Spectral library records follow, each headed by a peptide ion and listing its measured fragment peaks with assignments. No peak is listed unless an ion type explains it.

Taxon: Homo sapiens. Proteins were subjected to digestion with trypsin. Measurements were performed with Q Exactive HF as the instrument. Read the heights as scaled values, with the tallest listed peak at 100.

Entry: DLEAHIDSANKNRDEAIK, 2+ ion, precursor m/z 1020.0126
[1610.829, 18] <y14>
[1579.751, 14] <b14>
[1473.769, 59] <y13>
[1456.741, 10] <y13-NH3>
[1360.687, 80] <y12>
[1343.666, 15] <y12-NH3>
[1245.659, 66] <y11>
[1228.629, 9] <y11-NH3>
[1158.630, 16] <y10>
[1087.593, 14] <y9>
[1011.505, 100] <prec-NH3++>
[1011.014, 42] <prec-H2O++>
[973.543, 10] <y8>
[962.501, 34] <y17++>
[953.990, 10] <y17-NH3++>
[946.960, 53] <b17++>
[938.449, 11] <b17-NH3++>
[906.455, 19] <y16++ M+1>
[905.958, 15] <y16++>
[890.421, 47] <b16++>
[881.409, 13] <b8>
[854.903, 14] <b15++>
[845.450, 14] <y7>
[841.436, 38] <y15++>
[832.922, 12] <y15-NH3++>
[805.917, 46] <y14++>
[797.407, 9] <y14-NH3++>
[794.371, 48] <b7>
[733.363, 14] <b13++ M+1>
[732.863, 14] <b13++>
[679.341, 46] <b6>
[651.346, 13] <a6>
[566.258, 89] <b5>
[538.263, 41] <a5>
[429.199, 10] <b4>
[366.180, 9] <internal-HID>
[358.162, 26] <b3>
[331.238, 11] <y3>
[229.119, 22] <b2>
[209.103, 11] <internal-AH>
[201.124, 26] <a2>
[147.113, 11] <y1>
[129.103, 8] <y1-H2O>
[110.071, 54] <imm. H>
Posterior probability: 99%

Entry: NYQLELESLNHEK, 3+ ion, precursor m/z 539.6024
[1211.628, 9] <y10>
[1098.544, 25] <y9>
[1080.536, 10] <y9-H2O>
[969.501, 37] <y8>
[952.466, 8] <y8-NH3>
[856.417, 46] <y7>
[838.406, 15] <y7-H2O>
[727.375, 61] <y6>
[661.838, 15] <y11-NH3++>
[661.343, 14] <y11-H2O++>
[640.342, 14] <y5>
[606.318, 8] <y10++>
[527.259, 26] <y4>
[485.260, 10] <internal-LELE>
[419.705, 8] <y7-H2O++>
[413.215, 24] <y3>
[406.172, 15] <b3>
[292.130, 14] <internal-YQ>
[278.114, 15] <b2>
[276.156, 8] <y2>
[267.110, 8] <internal-HE>
[261.088, 10] <b2-NH3>
[258.145, 8] <y2-H2O>
[252.109, 8] <internal-NH>
[250.119, 80] <a2>
[243.134, 31] <internal-LE>
[242.149, 10] <internal-QL>
[225.123, 16] <internal-LE-H2O>
[215.139, 31] <internal-LE-CO>
[214.155, 18] <internal-QL-CO>
[147.113, 15] <y1>
[136.076, 100] <imm. Y>
[130.086, 10] <y1-NH3>
[129.102, 33] <y1-H2O>
[110.071, 45] <imm. H>
Posterior probability: 99%